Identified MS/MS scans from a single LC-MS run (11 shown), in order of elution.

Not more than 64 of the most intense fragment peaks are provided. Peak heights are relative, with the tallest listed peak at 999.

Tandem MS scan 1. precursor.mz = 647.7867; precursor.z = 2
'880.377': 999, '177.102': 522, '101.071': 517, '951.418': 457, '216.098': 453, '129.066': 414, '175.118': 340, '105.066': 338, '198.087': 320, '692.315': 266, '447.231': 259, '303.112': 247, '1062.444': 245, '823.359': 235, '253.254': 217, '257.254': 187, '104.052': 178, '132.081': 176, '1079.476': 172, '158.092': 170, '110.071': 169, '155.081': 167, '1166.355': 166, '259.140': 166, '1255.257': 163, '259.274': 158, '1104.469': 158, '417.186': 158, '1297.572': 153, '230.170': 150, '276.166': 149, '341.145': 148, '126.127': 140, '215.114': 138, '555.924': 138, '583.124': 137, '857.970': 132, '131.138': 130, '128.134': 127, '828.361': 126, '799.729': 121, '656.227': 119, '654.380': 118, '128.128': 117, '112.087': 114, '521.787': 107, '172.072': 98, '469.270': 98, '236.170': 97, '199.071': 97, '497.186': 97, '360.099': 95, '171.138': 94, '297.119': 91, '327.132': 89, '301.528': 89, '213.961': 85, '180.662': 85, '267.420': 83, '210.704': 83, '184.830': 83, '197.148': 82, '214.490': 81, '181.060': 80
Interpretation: GASQAGMNMGNTR
Assignment confidence: confident
Lower-ranked matches: n/a
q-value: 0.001
Precursor neutral mass: 1293.559 Da
Fragment assignments: {"880.38": "y8", "101.07": "a2", "951.42": "y9", "216.10": "b3", "129.07": "b2", "175.12": "y1", "198.09": "b3-18", "692.32": "y6", "447.23": "y4", "303.11": "int GMN", "1062.44": "y10-17", "823.36": "y7", "104.05": "imm M", "1079.48": "y10", "158.09": "y1-17", "259.14": "y2-17", "276.17": "y2", "112.09": "imm R-17", "172.07": "int GN", "327.13": "b4-17"}

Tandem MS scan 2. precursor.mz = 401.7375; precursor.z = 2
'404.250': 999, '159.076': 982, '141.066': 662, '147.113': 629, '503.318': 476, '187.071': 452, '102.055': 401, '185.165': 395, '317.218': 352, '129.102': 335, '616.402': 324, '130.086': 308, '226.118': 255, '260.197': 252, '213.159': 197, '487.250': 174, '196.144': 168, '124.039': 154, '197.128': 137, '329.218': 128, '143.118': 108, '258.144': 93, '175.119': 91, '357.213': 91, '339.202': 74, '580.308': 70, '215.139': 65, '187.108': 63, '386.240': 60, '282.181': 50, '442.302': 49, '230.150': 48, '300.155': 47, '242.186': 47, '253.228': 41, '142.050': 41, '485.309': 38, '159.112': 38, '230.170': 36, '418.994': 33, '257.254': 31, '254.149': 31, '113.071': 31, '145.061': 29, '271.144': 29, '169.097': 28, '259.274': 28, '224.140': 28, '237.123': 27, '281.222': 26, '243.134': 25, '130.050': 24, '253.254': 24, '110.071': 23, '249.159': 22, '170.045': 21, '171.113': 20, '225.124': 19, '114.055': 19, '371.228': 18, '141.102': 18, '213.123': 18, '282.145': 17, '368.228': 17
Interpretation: GELVSGLK
Assignment confidence: confident
Lower-ranked matches: n/a
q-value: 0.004
Precursor neutral mass: 801.460 Da
Fragment assignments: {"404.25": "y4", "159.08": "a2", "147.11": "y1", "503.32": "y5", "187.07": "b2", "102.06": "imm E", "185.17": "int LV-28", "317.22": "y3", "129.10": "y1-18", "616.40": "y6", "130.09": "y1-17", "260.20": "y2", "213.16": "int LV", "143.12": "int GL-28", "258.14": "int SGL", "357.21": "int LVSG", "215.14": "int EL-28", "187.11": "int VS", "386.24": "y4-18", "300.16": "b3", "242.19": "y2-18", "485.31": "y5-18", "159.11": "int VS-28", "145.06": "int SG", "169.10": "int VS-18", "243.13": "int EL", "171.11": "int GL", "225.12": "int EL-18", "282.15": "b3-18"}

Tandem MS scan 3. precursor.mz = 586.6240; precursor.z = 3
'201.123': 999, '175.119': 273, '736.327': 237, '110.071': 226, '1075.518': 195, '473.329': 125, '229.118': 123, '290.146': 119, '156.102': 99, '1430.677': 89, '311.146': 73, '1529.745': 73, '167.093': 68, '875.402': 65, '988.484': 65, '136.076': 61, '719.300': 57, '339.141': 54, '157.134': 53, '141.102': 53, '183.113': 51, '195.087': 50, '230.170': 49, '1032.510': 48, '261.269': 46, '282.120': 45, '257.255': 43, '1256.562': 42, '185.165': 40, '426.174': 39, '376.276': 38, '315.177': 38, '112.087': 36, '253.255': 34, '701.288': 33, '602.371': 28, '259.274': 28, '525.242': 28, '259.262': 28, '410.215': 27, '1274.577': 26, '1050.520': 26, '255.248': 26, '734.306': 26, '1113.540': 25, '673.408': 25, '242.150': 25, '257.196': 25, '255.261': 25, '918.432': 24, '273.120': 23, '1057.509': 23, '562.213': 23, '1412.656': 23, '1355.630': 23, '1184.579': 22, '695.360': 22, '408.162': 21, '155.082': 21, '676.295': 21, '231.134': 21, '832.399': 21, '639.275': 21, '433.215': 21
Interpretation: DIVGSGHSIRPGYEDR
Assignment confidence: probable
Lower-ranked matches: n/a
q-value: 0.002
Precursor neutral mass: 1756.850 Da
Fragment assignments: {"201.12": "a2", "175.12": "y1", "736.33": "y6", "110.07": "imm H", "1075.52": "y9-17", "229.12": "b2", "290.15": "y2", "1430.68": "y13", "1529.75": "y14", "167.09": "int GH-28", "875.40": "y7-17", "988.48": "y8-17", "136.08": "imm Y", "719.30": "y6-17", "339.14": "int GSGH", "195.09": "int GH", "282.12": "int SGH", "112.09": "imm R-17", "273.12": "y2-17", "562.21": "int PGYED", "1412.66": "y13-18", "155.08": "int PG", "639.28": "y5"}

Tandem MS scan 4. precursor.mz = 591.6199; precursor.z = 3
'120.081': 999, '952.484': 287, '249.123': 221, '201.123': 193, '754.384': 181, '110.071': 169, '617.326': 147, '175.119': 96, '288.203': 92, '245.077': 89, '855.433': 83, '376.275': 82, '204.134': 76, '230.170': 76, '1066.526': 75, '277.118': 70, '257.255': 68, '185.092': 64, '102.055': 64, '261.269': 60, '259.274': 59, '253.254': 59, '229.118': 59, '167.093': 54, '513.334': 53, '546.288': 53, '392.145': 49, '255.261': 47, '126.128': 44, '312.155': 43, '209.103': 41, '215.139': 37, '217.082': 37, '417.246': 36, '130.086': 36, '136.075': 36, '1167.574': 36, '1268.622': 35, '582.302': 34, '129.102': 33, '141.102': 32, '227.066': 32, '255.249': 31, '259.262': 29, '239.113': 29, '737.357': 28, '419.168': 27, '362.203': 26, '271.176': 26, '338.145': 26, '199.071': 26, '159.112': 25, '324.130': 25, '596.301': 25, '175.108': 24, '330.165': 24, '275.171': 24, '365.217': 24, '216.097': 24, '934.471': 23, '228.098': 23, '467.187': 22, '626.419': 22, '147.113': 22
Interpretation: FEDLTTNPTHAEELR
Assignment confidence: confident
Lower-ranked matches: n/a
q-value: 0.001
Precursor neutral mass: 1771.838 Da
Fragment assignments: {"120.08": "imm F", "952.48": "y8", "249.12": "a2", "201.12": "int DL-28", "754.38": "y6", "110.07": "imm H", "617.33": "y5", "175.12": "y1", "288.20": "y2", "245.08": "int ED", "855.43": "y7", "1066.53": "y9", "277.12": "b2", "102.06": "imm E", "229.12": "int DL", "546.29": "y4", "392.15": "b3", "312.16": "int DLT-18", "209.10": "int HA", "215.14": "int LT", "217.08": "int ED-28", "417.25": "y3", "1167.57": "y10", "1268.62": "y11", "227.07": "int ED-18", "239.11": "int TH", "737.36": "y6-17", "271.18": "y2-17", "338.15": "int HAE", "330.17": "int DLT", "216.10": "int TN", "934.47": "y8-18", "467.19": "int HAEE"}

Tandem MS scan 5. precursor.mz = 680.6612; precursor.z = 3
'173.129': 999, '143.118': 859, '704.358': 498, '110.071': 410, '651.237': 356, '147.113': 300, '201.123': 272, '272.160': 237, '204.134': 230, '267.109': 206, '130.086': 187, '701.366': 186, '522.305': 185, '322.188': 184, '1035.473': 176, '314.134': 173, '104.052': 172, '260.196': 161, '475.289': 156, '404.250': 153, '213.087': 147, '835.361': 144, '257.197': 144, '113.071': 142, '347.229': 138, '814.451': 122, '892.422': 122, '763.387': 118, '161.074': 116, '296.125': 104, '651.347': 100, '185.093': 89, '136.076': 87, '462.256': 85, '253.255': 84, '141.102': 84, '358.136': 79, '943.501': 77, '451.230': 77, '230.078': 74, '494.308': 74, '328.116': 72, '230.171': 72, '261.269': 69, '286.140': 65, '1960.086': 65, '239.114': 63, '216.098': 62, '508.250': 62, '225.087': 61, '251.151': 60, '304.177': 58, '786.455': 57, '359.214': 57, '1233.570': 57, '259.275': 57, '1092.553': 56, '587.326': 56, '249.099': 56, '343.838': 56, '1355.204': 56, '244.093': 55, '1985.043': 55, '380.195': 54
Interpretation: SIAIHEGPDDLGMGGDAGSLK
Assignment confidence: confident
Lower-ranked matches: n/a
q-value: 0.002
Precursor neutral mass: 2038.962 Da
Fragment assignments: {"173.13": "a2", "704.36": "y8", "110.07": "imm H", "147.11": "y1", "201.12": "b2", "272.16": "b3", "267.11": "int HE", "130.09": "y1-17", "522.31": "b5", "322.19": "int AIH", "1035.47": "b10", "104.05": "imm M", "260.20": "y2", "475.29": "y5", "404.25": "y4", "213.09": "int PD", "347.23": "y3", "892.42": "y10", "651.35": "b6", "185.09": "int PD-28", "451.23": "int AIHE", "230.08": "int GGD", "494.31": "a5", "328.12": "int PDD", "286.14": "int DLG", "239.11": "int HE-28", "216.10": "int AGS", "251.15": "int IH", "249.10": "int HE-18", "244.09": "int GDA", "380.20": "int IHE"}

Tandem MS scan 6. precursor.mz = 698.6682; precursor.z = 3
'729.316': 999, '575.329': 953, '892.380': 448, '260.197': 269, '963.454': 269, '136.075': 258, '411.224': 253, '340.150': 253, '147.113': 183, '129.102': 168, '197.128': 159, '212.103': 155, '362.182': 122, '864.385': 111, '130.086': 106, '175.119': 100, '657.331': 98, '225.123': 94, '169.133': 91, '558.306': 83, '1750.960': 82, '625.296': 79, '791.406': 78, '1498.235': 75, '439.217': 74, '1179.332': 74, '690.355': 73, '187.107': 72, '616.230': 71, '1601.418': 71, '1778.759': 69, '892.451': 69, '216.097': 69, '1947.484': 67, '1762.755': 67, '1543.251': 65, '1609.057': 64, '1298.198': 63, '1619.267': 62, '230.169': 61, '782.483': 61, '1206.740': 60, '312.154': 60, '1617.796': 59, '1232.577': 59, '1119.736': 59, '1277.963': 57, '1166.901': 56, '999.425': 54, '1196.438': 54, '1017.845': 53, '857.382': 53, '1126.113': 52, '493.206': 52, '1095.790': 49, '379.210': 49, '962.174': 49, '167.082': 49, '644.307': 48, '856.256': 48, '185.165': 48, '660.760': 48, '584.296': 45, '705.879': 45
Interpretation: INDRDDYVPNTTDPVFGR
Assignment confidence: probable
Lower-ranked matches: n/a
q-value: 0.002
Precursor neutral mass: 2092.983 Da
Fragment assignments: {"729.32": "b6", "575.33": "y5", "892.38": "b7", "136.08": "imm Y", "197.13": "int VP", "212.10": "int PN", "362.18": "y3-17", "864.39": "a7", "175.12": "y1", "169.13": "int VP-28", "558.31": "y5-17", "791.41": "y7", "690.36": "y6", "892.45": "y8", "216.10": "int NT", "312.15": "int DPV", "379.21": "y3"}

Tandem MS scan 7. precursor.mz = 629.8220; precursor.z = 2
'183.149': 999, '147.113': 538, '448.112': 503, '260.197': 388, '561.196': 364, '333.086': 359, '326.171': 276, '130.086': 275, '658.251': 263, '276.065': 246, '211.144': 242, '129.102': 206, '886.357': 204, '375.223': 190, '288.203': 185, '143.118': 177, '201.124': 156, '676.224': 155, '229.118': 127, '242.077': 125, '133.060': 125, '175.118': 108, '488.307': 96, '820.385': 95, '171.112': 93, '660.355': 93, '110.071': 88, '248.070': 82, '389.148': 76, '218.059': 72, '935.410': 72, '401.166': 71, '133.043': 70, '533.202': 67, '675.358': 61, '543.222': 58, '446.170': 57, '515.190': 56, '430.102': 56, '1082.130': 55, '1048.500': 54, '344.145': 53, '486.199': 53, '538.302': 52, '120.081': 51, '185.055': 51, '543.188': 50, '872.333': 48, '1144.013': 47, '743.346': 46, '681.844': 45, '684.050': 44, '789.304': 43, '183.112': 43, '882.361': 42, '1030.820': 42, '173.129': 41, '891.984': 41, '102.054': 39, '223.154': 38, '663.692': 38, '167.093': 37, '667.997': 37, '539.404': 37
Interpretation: IPIDC[Carbamidomethyl]GDIDIK
Assignment confidence: confident
Lower-ranked matches: n/a
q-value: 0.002
Precursor neutral mass: 1257.629 Da
Fragment assignments: {"183.15": "a2", "147.11": "y1", "448.11": "int DC[Carbamidomethyl]GD", "260.20": "y2", "333.09": "int DC[Carbamidomethyl]G", "326.17": "int PID", "130.09": "y1-17", "658.25": "int PIDC[Carbamidomethyl]GD", "211.14": "b2", "129.10": "y1-18", "375.22": "y3", "488.31": "y4", "820.39": "y7", "660.36": "y6", "389.15": "int IDC[Carbamidomethyl]", "935.41": "y8", "401.17": "int GDID", "133.04": "imm C(cam)", "543.22": "int PIDC[Carbamidomethyl]G", "446.17": "int IDC[Carbamidomethyl]G", "1048.50": "y9", "344.15": "int DID", "486.20": "int PIDC[Carbamidomethyl]"}

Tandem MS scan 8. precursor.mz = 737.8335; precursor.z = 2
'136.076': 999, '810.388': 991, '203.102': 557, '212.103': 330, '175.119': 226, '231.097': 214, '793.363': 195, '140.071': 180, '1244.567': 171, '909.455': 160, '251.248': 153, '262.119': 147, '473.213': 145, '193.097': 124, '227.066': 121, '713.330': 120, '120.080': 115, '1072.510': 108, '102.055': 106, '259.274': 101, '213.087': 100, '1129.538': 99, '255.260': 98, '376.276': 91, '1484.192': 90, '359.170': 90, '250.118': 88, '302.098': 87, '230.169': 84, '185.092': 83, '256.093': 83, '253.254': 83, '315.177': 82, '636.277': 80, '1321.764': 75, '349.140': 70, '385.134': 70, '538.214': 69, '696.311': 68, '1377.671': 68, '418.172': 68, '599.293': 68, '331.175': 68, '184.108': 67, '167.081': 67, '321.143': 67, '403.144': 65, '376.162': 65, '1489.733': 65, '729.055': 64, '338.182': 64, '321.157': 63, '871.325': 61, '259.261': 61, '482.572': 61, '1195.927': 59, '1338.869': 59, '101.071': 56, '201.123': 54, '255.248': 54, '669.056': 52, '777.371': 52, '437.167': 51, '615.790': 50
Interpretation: TEDGYVPNFNYR
Assignment confidence: confident
Lower-ranked matches: n/a
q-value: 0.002
Precursor neutral mass: 1473.652 Da
Fragment assignments: {"136.08": "imm Y", "810.39": "y6", "203.10": "a2", "212.10": "int PN", "175.12": "y1", "231.10": "b2", "793.36": "y6-17", "1244.57": "y10", "909.46": "y7", "262.12": "int NF", "473.21": "int PNFN", "713.33": "y5", "120.08": "imm F", "1072.51": "y8", "102.06": "imm E", "213.09": "b2-18", "1129.54": "y9", "359.17": "int PNF", "302.10": "int EDG", "636.28": "int PNFNY", "385.13": "b4-18", "696.31": "y5-17", "599.29": "y4", "184.11": "int PN-28", "403.14": "b4", "376.16": "int NFN", "338.18": "y2", "321.16": "y2-17"}

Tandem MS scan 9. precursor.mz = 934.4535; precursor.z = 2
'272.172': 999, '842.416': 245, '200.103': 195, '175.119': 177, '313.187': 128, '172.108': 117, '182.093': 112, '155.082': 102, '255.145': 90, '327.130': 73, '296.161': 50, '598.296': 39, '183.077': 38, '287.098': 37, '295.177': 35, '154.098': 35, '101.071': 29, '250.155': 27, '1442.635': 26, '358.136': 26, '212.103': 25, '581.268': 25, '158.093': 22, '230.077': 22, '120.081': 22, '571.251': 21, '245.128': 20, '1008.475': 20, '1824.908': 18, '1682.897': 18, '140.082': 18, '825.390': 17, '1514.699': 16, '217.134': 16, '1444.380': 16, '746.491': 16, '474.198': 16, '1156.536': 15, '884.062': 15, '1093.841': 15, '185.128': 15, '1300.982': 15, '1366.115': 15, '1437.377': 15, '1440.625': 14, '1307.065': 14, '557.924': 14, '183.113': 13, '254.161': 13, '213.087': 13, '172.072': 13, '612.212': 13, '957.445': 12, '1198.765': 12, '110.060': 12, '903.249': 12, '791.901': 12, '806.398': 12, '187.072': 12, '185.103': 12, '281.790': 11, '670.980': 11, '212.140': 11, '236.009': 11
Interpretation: QALLGGGDAQDPFPNDPR
Assignment confidence: confident
Lower-ranked matches: n/a
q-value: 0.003
Precursor neutral mass: 1866.892 Da
Fragment assignments: {"272.17": "y2", "842.42": "y7", "200.10": "b2", "175.12": "y1", "313.19": "b3", "172.11": "a2", "182.09": "b2-18", "255.15": "y2-17", "327.13": "int PND", "296.16": "b3-17", "598.30": "y5", "183.08": "b2-17", "287.10": "int GGGD", "295.18": "b3-18", "101.07": "a1", "1442.64": "y14", "212.10": "int PN", "581.27": "y5-17", "158.09": "y1-17", "230.08": "int ND", "120.08": "imm F", "571.25": "int PFPND", "245.13": "int PF", "1008.48": "b11-18", "825.39": "y7-17", "217.13": "int PF-28", "474.20": "int FPND", "1156.54": "y10", "185.13": "int AL", "254.16": "y2-18", "213.09": "int DP", "172.07": "int GGG", "957.45": "y8", "187.07": "int DA"}

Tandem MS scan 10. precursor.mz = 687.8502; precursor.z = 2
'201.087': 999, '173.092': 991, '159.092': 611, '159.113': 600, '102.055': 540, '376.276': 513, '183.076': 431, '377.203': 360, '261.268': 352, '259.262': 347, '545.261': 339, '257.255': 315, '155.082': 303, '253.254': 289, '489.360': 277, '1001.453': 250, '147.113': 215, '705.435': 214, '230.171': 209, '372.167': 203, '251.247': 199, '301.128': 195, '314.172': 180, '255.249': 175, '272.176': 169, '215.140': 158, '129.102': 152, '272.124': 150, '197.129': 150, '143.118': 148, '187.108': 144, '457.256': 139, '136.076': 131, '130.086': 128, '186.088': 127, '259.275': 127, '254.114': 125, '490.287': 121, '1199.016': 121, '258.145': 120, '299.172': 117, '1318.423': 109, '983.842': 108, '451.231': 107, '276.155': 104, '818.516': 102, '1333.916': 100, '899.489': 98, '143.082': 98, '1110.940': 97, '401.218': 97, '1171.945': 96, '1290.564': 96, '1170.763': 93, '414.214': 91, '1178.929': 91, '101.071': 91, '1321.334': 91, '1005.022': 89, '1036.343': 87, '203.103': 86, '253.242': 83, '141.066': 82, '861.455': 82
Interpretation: EAAELANWITEK
Assignment confidence: confident
Lower-ranked matches: n/a
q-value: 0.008
Precursor neutral mass: 1373.686 Da
Fragment assignments: {"201.09": "b2", "173.09": "a2", "159.09": "imm W", "102.06": "a1", "183.08": "b2-18", "377.20": "y3", "147.11": "y1", "372.17": "int ANW", "314.17": "int AEL", "129.10": "y1-18", "272.12": "b3", "130.09": "y1-17", "254.11": "b3-18", "490.29": "y4", "258.15": "y2-18", "299.17": "int LAN", "276.16": "y2", "401.22": "int WIT", "414.21": "int NWI", "861.46": "y7"}

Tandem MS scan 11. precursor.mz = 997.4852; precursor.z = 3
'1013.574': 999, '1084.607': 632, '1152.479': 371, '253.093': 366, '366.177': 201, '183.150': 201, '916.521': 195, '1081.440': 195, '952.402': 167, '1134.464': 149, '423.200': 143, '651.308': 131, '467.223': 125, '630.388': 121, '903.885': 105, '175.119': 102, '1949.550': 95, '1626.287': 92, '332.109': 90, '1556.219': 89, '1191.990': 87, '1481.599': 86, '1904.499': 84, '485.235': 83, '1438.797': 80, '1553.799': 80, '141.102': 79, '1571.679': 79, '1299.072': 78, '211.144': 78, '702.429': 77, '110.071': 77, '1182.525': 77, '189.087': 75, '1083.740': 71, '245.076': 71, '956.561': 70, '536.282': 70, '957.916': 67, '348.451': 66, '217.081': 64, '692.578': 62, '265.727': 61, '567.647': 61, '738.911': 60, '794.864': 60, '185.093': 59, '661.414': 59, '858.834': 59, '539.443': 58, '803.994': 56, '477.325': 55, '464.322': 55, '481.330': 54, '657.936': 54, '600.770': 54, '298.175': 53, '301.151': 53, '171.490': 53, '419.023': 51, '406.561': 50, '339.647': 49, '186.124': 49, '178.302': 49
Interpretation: DHLGIDGEDEAPISEDNVAPSQATIIQR
Assignment confidence: probable
Lower-ranked matches: n/a
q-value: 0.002
Precursor neutral mass: 2989.434 Da
Fragment assignments: {"1013.57": "y9", "1084.61": "y10", "1152.48": "b11", "253.09": "b2", "366.18": "b3", "183.15": "int PI-28", "916.52": "y8", "1081.44": "b10", "952.40": "b9", "1134.46": "b11-18", "423.20": "b4", "651.31": "b6", "630.39": "y5", "175.12": "y1", "332.11": "int SED", "485.24": "int PSQAT", "211.14": "int PI", "110.07": "imm H", "189.09": "int SE-28", "245.08": "int ED", "536.28": "b5", "217.08": "int SE", "185.09": "int PS", "298.18": "int PIS", "301.15": "int QAT"}

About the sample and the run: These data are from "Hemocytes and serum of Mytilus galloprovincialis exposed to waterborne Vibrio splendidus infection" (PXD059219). Biological source: Mytilus galloprovincialis. Mediterranean mussels were challenged with waterborne Vibrio splendidus for 24 hours and hemolymph proteomes were compared with unchallenged controls. Hemocytes and serum were analysed separately, each as a TMT 10-plex of 5 control and 5 infected pools, fractionated into 8 high-pH fractions. Sample details: run type: fraction series; material: hemocytes; tmt mix: 5 control and 5 Vibrio splendidus infected pools; fraction: high pH fraction 1. Enzymatic digestion was performed using trypsin. Recorded on LTQ Orbitrap Elite.